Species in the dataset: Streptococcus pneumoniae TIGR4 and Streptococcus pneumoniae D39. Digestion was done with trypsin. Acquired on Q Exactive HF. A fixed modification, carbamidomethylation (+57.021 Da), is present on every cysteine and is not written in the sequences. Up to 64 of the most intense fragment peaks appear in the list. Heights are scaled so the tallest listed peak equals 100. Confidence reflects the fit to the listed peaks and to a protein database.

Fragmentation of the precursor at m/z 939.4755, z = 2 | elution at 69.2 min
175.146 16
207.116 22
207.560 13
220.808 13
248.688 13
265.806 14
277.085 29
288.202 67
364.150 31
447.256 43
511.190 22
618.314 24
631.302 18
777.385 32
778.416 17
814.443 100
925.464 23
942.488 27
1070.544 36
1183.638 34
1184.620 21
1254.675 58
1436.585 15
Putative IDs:
* SFEM(+15.99)IALQQPVSQDLR, probability 0.99
Modifications: oxidation on M4; Calculated monoisotopic mass: 1876.9353 Da; Error: +0.6 ppm; Bond coverage: 9 of 15; Species: Streptococcus pneumoniae; Observed mass: 1876.936 Da; Order taken from the database: S1-E3, P10-V11, S12-D14, L15-R16
Fragment matches: 207.116 = a(2) | 277.085 = int(EM(+15.99)) | 288.202 = y(2) | 364.150 = b(3) | 511.190 = b(4) | 618.314 = y(5) | 631.302 = b(6)-CH4SO | 814.443 = y(7) | 925.464 = y(8)-NH3 | 942.488 = y(8) | 1070.544 = y(9) | 1183.638 = y(10) | 1254.675 = y(11)